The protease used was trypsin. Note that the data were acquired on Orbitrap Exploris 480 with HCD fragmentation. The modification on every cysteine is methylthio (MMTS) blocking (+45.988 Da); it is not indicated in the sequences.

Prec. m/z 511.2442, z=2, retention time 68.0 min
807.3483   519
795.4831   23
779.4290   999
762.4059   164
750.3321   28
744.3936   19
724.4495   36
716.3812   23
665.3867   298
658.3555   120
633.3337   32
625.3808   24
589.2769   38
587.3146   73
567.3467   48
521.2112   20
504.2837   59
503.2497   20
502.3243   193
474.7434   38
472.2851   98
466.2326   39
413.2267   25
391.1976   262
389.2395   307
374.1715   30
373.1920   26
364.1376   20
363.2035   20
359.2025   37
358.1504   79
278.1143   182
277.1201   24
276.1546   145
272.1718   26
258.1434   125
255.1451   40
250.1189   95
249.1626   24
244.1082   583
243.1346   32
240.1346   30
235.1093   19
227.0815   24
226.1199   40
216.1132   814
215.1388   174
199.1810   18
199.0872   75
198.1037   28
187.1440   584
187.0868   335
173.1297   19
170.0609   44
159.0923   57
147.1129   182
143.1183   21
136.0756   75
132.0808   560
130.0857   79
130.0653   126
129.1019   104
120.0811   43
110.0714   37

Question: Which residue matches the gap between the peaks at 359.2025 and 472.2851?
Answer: Peak-to-peak difference 113.0826; matches leucine or isoleucine (L/I), residue mass 113.0841.

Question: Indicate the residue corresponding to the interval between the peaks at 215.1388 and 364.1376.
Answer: Peak-to-peak difference 148.9988; matches cysteine (C) with methylthio (MMTS) blocking, residue mass 148.9969.

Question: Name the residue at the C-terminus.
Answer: R (arginine).

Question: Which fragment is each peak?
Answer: y2 +PR (272.17), y3 +S (359.20), y4 +L (472.29), y5 +D (587.31), y6 +A (658.36), y7 +C (807.35), b2 +TL (215.14), b3 +C (364.14), y2-NH3 (255.15), a2 (187.14)

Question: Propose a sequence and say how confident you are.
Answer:
1) TLCADLSPR (very strong, 99%)

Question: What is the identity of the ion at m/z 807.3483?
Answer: Ion y7 is the peak at m/z 807.3483: the last 7 residues (CADLSPR), charge 1+.

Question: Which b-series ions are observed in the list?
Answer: b2 and b3.